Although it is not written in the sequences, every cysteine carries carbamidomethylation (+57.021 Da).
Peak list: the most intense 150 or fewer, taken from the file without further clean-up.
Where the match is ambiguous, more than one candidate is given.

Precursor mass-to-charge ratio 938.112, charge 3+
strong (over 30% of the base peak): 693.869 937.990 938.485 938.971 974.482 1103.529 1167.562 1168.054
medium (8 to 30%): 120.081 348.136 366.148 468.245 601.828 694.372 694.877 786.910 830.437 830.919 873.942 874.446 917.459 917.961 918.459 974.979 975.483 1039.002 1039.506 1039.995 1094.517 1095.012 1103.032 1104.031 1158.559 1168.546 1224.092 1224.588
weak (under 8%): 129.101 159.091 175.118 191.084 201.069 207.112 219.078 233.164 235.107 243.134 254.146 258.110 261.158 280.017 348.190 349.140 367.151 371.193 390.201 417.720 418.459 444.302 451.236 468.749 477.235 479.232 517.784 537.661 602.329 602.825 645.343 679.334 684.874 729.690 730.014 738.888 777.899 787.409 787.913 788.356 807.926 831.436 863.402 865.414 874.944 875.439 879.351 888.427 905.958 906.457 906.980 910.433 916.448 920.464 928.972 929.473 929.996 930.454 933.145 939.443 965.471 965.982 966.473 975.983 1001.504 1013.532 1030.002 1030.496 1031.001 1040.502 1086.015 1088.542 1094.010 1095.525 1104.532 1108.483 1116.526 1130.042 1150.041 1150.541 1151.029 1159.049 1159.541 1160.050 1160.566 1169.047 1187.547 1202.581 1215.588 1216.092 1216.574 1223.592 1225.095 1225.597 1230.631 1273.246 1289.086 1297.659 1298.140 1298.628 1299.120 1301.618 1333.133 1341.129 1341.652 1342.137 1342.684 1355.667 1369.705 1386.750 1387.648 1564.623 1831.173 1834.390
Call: MSFLEQENSSSWPSPAVTSSSERIR - confident, 99%
Mods: none | Elemental formula: C119H186N34O43S | Order not fixed by the main ion series: P15-A16, S19-E22, R23-I24
Interpreted peaks: 1168.054 is y21 2+ M+1, 1167.562 is y21 2+, 693.869 is y13 2+, 974.482 is y18 2+, 1103.529 is y20 2+ M+1, 1039.002 is y19 2+, 974.979 is y18 2+ M+1, 1168.546 is y21 2+ M+2, 1103.032 is y20 2+, 1039.506 is y19 2+ M+1, 694.372 is y13 2+ M+1, 917.459 is y17 2+, 348.136 is b3-H2O, 1104.031 is y20 2+ M+2, 1094.517 is y20-NH3 2+, 120.081 is Imm-F, 1224.588 is y22 2+ M+1, 917.961 is y17 2+ M+1, 873.942 is y16 2+, 366.148 is b3, 975.483 is y18 2+ M+2, 601.828 is y11 2+, 1095.012 is y20-NH3 2+ M+1, 694.877 is y13 2+ M+2, 786.910 is y14 2+, 874.446 is y16 2+ M+1, 918.459 is y17 2+ M+2, 1224.092 is y22 2+, 468.245 is y8 2+, 830.437 is y15 2+, 1158.559 is y21-H2O 2+, 1225.095 is y22 2+ M+2, 1169.047 is y21 2+ M+3, 175.118 is y1, 874.944 is y16 2+ M+2, 787.409 is y14 2+ M+1, 1030.496 is y19-NH3 2+, 602.329 is y11 2+ M+1, 233.164 is internal-FL-CO, 219.078 is b2, 1031.001 is y19-NH3 2+ M+1, 451.236 is a4, 1030.002 is y19-H2O 2+, 349.140 is b3-H2O M+1, 1225.597 is y22 2+ M+3, 243.134 is internal-LE, 645.343 is y12 2+, 1369.705 is y13-NH3, 602.825 is y11 2+ M+2, 479.232 is b4, 235.107 is internal-SF, 367.151 is b3 M+1, 348.190 is internal-SFL, 477.235 is internal-SFLE, 201.069 is b2-H2O, 1341.129 is y24 2+, 468.749 is y8 2+ M+1, 1215.588 is y22-NH3 2+, 1104.532 is y20 2+ M+3, 975.983 is y18 2+ M+3, 191.084 is a2, 390.201 is internal-FLE, 865.414 is y23 3+, 261.158 is internal-FL, 1094.010 is y20-H2O 2+, 1386.750 is y13, 777.899 is y14-H2O 2+, 787.913 is y14 2+ M+2, 371.193 is internal-LEQ, 1216.092 is y22-NH3 2+ M+1, 417.720 is y7 2+, 258.110 is internal-EQ, 965.471 is y18-H2O 2+, 684.874 is y13-H2O 2+, 875.439 is y16 2+ M+3, 207.112 is internal-SF-CO, 159.091 is Imm-W, 444.302 is y3, 517.784 is y9 2+

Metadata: Conditions of this sample: run type: standard. How were the ions fragmented? By HCD. Sample: chemically synthesised peptides.